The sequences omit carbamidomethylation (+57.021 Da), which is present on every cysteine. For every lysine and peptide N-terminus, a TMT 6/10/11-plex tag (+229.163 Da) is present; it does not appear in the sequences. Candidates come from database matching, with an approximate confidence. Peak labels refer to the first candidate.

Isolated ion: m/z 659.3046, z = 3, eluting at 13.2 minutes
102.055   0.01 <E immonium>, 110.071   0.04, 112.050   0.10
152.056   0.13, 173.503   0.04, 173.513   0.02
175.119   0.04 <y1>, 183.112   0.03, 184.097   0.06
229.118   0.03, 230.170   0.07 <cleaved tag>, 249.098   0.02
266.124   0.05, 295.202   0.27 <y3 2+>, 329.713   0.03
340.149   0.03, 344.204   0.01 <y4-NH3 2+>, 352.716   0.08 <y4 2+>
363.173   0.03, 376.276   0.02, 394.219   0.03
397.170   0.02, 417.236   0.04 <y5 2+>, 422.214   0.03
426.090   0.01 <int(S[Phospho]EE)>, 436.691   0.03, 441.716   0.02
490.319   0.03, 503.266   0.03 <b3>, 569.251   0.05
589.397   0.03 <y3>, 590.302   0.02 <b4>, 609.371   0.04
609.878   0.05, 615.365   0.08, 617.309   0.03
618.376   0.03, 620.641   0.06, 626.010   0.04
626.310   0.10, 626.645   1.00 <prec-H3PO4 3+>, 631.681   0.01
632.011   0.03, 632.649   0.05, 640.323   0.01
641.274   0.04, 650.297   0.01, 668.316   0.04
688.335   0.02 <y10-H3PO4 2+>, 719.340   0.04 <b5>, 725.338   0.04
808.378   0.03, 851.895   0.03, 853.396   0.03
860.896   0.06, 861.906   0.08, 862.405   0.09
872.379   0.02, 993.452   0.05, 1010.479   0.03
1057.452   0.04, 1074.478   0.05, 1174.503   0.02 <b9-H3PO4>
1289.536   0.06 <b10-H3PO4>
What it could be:
  GSESEQS[Phospho]EEDGKR (very strong)
Theoretical neutral mass: 1974.8937 Da | Precursor error: -0.9 ppm | Backbone bonds with an ion: 7 of 12 | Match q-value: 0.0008 | Protein match: AP-3 complex subunit beta-2 (AP3B2, Q13367) | Taxon: Homo sapiens | Measured neutral mass: 1974.892 Da

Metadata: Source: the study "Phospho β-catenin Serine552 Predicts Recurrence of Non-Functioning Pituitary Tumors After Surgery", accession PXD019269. Organism of origin: Homo sapiens. Conditions of this sample: material: pituitary tumour tissue; clinical group: non-functioning pituitary tumour; extract: TiO2 phosphopeptide enrichment; tmt channels: non-invasive/non-recurrent (126), invasive (127, 129), recurrent (130); fraction: bRPLC fraction 2. Proteins were proteolysed with trypsin. Spectra were recorded on LTQ Orbitrap using HCD fragmentation.